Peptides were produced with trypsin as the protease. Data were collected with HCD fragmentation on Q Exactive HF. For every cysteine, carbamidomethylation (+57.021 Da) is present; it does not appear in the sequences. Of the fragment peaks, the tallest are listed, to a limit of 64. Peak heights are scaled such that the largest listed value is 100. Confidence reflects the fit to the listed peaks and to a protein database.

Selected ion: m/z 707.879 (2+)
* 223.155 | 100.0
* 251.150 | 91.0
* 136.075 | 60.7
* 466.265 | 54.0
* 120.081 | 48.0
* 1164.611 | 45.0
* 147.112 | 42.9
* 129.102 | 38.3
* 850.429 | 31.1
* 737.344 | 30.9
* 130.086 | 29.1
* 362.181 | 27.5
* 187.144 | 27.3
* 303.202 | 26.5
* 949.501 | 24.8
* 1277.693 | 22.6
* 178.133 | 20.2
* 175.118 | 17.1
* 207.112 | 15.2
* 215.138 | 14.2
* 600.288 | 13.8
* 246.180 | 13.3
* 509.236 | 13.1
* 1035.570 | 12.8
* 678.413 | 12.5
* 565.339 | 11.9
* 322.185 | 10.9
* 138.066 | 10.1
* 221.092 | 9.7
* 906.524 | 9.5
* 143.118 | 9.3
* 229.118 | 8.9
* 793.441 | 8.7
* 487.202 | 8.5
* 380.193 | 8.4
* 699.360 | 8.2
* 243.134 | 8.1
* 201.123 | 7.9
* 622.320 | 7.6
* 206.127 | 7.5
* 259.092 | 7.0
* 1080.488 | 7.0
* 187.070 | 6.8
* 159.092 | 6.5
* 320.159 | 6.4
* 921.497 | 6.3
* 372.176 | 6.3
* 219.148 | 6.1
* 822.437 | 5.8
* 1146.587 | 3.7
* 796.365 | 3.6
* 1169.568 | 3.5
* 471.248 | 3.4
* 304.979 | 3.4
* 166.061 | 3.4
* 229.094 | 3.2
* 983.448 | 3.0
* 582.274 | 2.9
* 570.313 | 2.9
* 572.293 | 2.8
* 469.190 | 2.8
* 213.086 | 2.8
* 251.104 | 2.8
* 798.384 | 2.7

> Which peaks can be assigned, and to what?
147.112 y1
246.180 y2
303.202 y3
466.265 y4
565.339 y5
678.413 y6
793.441 y7
906.524 y8
1035.570 y9
1164.611 y10
1277.693 y11
251.150 b2
380.193 b3
509.236 b4
622.320 b5
737.344 b6
850.429 b7
949.501 b8
129.102 y1-H2O
130.086 y1-NH3
362.181 b3-H2O
223.155 a2
822.437 a7
921.497 a8
699.360 parent-NH3(2+)
201.123 internal-LD-CO
215.138 internal-LE-CO
221.092 internal-YG
229.118 internal-LD
243.134 internal-LE
259.092 internal-EE
320.159 internal-VYG
372.176 internal-LEE
487.202 internal-EELD
136.075 imm Y

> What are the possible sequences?
  HLEELDLVYGVK: secure

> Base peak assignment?
At m/z 223.155: a2, corresponding to the first 2 residues (HL), charge 1+, minus CO.

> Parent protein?
Dynein regulatory complex subunit 5 (Tcte1, A6H639), residues 237 to 248.